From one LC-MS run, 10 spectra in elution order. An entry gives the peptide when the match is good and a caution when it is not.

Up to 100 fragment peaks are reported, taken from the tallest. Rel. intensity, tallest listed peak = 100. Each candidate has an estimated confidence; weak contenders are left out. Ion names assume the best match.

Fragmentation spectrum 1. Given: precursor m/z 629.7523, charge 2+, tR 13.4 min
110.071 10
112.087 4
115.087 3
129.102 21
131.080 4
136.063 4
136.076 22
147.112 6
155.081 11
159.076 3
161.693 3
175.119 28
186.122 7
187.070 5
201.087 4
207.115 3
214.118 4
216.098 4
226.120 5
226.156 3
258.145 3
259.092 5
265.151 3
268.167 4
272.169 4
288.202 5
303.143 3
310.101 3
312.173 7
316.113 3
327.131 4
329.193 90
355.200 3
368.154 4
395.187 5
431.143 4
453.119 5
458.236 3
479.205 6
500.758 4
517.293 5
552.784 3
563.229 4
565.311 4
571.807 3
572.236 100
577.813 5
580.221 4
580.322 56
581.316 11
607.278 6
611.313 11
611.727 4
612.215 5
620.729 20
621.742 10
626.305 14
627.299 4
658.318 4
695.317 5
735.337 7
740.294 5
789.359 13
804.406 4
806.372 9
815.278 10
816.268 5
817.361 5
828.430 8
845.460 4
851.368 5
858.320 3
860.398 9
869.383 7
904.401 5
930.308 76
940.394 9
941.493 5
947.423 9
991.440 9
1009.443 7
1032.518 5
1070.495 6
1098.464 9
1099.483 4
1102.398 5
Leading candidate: unassigned
Observed mass: 1257.490 Da

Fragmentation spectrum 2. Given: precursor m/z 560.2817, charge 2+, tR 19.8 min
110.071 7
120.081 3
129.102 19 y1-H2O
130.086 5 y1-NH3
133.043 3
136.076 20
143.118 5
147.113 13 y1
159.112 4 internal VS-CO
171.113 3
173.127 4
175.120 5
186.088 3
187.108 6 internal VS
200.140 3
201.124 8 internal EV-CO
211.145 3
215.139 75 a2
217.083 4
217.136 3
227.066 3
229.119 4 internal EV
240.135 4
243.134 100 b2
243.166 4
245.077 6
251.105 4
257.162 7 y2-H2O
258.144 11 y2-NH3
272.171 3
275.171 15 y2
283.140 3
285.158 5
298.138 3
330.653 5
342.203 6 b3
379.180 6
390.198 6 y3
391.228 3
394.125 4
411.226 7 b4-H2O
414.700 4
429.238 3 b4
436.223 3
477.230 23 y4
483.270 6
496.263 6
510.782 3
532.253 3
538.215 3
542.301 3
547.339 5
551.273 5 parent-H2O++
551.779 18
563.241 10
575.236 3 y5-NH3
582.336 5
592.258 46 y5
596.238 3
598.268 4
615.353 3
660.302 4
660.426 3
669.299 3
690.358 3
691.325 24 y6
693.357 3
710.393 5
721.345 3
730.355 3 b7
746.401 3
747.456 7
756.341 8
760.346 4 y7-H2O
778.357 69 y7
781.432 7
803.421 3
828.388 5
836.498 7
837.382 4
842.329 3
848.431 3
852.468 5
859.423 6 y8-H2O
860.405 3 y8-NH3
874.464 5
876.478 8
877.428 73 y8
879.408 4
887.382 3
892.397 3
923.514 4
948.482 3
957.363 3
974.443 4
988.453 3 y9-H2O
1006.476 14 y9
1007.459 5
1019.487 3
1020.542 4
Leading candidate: LEVSVN[Deamidated]SDQK
Estimated probability: 0.99
Observed mass: 1118.549 Da
Order not shown by the fragments: none

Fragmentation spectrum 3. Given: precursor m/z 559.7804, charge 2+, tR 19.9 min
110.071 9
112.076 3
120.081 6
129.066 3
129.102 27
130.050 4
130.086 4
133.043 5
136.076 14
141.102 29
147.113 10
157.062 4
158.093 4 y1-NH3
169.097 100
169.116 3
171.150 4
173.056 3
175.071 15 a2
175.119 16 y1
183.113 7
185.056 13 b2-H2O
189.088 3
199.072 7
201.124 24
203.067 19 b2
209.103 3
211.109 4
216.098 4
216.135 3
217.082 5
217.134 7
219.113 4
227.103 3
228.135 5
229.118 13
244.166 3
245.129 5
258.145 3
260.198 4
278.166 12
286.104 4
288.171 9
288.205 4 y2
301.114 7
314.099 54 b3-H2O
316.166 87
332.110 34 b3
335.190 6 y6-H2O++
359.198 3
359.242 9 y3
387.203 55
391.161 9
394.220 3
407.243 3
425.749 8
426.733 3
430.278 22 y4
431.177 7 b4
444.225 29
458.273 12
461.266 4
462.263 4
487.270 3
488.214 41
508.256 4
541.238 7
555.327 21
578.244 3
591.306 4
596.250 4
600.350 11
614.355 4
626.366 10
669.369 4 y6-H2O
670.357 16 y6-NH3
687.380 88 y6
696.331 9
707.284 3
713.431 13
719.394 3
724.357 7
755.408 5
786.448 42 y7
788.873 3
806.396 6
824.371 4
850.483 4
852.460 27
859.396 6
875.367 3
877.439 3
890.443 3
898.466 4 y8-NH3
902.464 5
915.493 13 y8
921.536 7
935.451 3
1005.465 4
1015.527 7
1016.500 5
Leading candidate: DSEVQEAALR isolated at M+1
Estimated probability: 0.99
Observed mass: 1117.546 Da (M+1 peak)
Order not shown by the fragments: D1-S2, Q5-E6

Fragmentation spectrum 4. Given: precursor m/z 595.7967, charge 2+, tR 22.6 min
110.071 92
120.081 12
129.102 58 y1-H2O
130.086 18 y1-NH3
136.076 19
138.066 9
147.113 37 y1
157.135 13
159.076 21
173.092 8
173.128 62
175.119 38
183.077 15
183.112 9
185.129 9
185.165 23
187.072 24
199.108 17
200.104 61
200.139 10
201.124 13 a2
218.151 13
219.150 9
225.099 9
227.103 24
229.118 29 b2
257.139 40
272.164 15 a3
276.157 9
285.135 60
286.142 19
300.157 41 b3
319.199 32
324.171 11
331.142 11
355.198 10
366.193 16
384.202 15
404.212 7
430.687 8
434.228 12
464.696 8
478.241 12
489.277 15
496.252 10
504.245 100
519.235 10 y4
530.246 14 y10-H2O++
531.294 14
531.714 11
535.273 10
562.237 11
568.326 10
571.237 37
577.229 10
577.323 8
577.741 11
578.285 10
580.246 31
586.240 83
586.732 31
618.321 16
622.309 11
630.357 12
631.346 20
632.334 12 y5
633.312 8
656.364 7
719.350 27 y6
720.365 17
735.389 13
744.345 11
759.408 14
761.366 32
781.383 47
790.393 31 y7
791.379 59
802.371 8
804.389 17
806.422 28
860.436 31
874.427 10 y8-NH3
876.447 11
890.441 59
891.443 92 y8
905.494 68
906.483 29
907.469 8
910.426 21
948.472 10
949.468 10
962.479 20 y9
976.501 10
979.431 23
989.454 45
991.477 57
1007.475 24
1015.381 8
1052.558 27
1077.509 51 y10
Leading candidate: LN[Deamidated]ATASLEQDK
Estimated probability: 0.90
Observed mass: 1189.579 Da
Order not shown by the fragments: E8-D10

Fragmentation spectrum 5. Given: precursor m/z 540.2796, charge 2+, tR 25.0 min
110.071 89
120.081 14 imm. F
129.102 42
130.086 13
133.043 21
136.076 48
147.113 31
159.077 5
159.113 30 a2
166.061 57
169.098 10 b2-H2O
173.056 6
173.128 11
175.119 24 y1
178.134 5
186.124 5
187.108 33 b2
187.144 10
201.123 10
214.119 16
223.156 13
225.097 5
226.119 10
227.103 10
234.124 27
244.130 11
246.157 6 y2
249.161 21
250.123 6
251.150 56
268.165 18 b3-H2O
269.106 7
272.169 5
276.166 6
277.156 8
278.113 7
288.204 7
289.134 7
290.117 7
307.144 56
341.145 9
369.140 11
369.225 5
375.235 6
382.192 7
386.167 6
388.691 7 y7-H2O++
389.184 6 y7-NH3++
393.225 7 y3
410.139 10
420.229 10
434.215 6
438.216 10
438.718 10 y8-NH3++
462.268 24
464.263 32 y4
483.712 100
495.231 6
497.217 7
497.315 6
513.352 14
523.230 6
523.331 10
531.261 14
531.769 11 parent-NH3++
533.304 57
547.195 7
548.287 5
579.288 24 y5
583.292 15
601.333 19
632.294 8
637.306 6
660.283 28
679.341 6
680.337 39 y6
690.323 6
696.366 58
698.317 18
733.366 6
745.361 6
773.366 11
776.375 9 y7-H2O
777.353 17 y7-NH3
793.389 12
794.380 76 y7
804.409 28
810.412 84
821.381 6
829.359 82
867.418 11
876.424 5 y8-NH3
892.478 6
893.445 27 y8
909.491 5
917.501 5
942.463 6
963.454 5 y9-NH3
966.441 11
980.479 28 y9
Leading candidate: VSVNTN[Deamidated]AFAR
Estimated probability: 0.99
Observed mass: 1078.545 Da
Order not shown by the fragments: none

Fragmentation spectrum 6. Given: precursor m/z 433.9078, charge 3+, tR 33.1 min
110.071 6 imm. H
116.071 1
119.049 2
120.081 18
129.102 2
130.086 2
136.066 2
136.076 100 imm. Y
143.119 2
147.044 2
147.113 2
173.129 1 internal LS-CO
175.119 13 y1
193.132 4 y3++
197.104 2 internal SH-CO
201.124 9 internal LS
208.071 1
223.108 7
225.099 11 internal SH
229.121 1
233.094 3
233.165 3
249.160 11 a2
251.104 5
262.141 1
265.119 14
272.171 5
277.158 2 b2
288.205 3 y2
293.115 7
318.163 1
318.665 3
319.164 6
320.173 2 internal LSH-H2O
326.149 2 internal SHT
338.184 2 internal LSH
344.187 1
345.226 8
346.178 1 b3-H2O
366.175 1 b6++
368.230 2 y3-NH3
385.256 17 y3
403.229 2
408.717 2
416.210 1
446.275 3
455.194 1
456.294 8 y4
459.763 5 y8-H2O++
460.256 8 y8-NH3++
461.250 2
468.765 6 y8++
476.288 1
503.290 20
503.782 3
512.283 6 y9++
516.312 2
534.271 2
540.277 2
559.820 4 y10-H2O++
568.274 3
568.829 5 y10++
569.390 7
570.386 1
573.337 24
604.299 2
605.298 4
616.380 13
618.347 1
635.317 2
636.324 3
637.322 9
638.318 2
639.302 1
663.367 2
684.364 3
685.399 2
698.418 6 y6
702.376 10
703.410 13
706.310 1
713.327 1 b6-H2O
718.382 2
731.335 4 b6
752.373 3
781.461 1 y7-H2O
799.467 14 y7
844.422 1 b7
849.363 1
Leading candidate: YLSHTELAPLR
Estimated probability: 0.99
Observed mass: 1298.702 Da
Order not shown by the fragments: none

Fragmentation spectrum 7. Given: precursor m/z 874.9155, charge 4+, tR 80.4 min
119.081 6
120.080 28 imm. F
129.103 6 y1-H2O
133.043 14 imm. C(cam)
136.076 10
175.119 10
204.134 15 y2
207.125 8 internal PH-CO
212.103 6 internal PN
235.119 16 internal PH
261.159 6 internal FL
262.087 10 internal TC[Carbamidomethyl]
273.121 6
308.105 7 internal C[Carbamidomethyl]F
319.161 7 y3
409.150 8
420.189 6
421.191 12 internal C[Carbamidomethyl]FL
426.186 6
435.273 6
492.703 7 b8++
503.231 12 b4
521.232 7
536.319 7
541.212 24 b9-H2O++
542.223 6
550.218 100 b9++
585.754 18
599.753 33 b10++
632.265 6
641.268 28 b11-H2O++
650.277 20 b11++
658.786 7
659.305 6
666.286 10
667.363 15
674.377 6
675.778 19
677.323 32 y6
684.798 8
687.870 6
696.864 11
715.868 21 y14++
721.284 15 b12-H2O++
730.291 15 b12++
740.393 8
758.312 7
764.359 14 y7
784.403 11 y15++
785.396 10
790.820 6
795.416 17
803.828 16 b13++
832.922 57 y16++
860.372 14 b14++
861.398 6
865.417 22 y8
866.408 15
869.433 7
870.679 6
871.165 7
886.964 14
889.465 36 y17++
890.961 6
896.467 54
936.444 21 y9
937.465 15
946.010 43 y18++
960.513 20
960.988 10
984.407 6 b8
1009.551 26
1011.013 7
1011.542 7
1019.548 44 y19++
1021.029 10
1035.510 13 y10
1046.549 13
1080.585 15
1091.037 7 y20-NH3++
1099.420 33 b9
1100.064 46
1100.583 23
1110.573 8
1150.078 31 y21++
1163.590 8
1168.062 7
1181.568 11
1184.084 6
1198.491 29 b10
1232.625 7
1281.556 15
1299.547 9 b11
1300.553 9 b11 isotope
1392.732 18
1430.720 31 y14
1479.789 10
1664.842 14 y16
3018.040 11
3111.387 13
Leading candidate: N[Deamidated]HIHSC[Carbamidomethyl]FSDVTC[Carbamidomethyl]FLLPHPGLQVATSPNFDGK
Estimated probability: 0.90
Observed mass: 3495.633 Da
Order not shown by the fragments: N1-H4, S5-S8, P18-Q21, P26-F28, G30-K31

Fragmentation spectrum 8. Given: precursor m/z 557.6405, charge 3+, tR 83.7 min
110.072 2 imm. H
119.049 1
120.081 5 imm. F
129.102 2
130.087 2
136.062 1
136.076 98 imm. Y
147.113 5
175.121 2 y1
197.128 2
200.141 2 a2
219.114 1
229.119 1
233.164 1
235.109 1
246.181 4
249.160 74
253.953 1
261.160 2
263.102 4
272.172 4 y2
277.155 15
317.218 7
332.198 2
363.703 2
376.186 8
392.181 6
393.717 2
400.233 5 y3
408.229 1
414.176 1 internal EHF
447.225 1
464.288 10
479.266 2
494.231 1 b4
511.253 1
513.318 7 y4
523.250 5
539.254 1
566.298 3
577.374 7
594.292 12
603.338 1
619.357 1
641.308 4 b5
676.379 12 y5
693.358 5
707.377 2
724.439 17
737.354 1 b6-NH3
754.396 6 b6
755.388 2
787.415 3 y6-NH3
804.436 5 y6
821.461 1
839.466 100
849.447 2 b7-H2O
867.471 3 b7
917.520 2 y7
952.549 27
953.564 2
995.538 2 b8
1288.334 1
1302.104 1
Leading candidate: NLEHFLLQYLQPR
Estimated probability: 0.99
Observed mass: 1669.900 Da
Order not shown by the fragments: N1-H4

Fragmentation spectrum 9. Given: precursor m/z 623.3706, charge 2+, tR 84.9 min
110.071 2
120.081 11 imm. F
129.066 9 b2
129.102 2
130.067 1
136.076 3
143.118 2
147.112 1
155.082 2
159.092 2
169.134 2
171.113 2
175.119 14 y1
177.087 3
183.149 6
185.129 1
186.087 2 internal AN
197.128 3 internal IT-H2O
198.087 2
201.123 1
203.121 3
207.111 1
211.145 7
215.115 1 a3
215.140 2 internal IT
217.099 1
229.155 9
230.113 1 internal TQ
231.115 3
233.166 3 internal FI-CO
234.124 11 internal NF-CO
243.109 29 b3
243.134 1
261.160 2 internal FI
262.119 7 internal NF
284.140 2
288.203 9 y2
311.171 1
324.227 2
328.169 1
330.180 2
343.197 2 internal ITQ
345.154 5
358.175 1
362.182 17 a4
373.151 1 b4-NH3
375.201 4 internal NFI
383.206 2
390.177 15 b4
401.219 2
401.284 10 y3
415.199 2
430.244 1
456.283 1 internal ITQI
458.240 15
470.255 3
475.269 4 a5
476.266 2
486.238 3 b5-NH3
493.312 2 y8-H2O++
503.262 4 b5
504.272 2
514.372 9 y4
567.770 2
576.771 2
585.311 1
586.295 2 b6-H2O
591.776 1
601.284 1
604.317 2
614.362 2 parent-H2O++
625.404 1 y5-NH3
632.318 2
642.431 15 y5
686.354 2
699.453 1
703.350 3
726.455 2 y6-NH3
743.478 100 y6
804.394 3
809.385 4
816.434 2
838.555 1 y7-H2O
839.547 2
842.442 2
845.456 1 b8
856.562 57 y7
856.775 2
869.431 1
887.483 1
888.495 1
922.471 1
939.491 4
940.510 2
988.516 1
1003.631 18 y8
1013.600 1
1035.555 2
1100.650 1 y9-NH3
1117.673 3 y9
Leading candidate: GANFITQILLR
Estimated probability: 0.99
Observed mass: 1244.727 Da
Order not shown by the fragments: G1-A2

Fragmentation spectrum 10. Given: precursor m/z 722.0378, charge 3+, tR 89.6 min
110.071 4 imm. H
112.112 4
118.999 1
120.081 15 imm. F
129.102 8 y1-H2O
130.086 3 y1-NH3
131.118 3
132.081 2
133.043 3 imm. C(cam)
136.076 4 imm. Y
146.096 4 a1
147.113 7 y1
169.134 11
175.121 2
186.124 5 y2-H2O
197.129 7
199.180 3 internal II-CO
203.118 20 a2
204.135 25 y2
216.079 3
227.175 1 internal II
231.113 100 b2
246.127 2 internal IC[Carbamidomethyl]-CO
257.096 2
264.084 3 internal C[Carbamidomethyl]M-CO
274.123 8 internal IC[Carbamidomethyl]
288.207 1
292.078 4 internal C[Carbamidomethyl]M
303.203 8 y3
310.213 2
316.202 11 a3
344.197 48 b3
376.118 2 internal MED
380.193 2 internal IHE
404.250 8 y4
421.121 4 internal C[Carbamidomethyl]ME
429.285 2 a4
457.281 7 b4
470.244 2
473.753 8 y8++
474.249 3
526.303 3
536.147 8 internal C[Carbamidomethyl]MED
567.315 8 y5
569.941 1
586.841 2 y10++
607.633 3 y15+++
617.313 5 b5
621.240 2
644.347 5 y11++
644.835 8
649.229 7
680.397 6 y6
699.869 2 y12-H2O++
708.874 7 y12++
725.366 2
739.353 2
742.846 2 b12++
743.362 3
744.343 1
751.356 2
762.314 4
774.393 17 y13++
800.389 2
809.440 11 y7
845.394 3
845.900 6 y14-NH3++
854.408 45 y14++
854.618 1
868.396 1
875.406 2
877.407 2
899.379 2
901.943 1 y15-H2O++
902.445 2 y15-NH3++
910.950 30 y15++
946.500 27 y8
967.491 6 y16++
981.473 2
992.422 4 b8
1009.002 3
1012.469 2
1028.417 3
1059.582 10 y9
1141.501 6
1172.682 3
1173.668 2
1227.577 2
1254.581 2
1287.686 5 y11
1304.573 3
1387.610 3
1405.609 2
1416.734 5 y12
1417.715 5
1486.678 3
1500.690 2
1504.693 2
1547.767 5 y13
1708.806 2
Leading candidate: [Delta:H(2)C(2)]-FGIIC[Carbamidomethyl]MEDLIHEIYTVGK
Estimated probability: 0.85
Observed mass: 2163.092 Da
Order not shown by the fragments: F1-G2

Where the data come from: Sample: Mus musculus. The sample: material: primary myoblasts; genotype: floxed control (Tnf flox); time: 2 days differentiation; extract: cytoplasmic protein fraction. The protease here was trypsin. MS/MS on Orbitrap Exploris 480, fragmentation by HCD.